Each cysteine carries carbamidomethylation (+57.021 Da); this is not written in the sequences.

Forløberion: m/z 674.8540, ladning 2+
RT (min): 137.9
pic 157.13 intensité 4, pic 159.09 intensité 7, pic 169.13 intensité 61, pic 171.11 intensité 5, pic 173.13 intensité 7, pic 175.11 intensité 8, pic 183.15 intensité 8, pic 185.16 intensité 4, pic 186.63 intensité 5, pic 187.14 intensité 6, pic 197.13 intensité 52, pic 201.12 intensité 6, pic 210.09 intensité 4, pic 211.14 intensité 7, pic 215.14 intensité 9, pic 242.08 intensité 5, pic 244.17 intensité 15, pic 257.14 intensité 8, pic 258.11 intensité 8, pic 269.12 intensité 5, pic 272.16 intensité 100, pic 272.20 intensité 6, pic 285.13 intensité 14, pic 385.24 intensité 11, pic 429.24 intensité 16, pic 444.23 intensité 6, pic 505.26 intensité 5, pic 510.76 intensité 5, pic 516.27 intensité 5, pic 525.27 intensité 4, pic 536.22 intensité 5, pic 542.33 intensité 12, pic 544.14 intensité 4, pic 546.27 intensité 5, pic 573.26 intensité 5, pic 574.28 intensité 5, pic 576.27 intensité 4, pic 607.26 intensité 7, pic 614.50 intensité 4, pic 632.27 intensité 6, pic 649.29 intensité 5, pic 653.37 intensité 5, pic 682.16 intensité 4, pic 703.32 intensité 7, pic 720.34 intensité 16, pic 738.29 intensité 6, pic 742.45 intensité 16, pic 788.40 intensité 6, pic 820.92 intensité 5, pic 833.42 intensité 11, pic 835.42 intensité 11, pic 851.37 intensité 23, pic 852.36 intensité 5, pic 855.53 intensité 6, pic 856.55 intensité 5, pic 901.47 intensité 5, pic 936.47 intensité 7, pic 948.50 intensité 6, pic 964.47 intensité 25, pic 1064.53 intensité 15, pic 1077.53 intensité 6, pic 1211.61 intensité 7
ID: LAMQEFMILPVG
Confidence: 0.99
Alternative assignments: n/a
Modifications: none
Formula: C62H101N13O16S2
Intensity explained: 32%
Backbone bonds with an ion: 7 of 11
Measured neutral mass: 1347.693 Da
Labelled peaks: 272.16: y3; 964.47: b8; 851.37: b7; 720.34: b6; 385.24: y4; 175.11: y2; 703.32: b6-NH3; 1077.53: b9; 444.23: b4; 573.26: b5; 536.22: internal MQEF; 157.13: a2

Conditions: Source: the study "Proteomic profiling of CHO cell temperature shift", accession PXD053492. The specimen is from Cricetulus griseus. Experimental condition: strain: CHO-K1 (monoclonal antibody producing); material: cells; medium: SFM-II; treatment: temperature shift to 31 °C. The protease used was trypsin. Setup: Orbitrap Eclipse, HCD.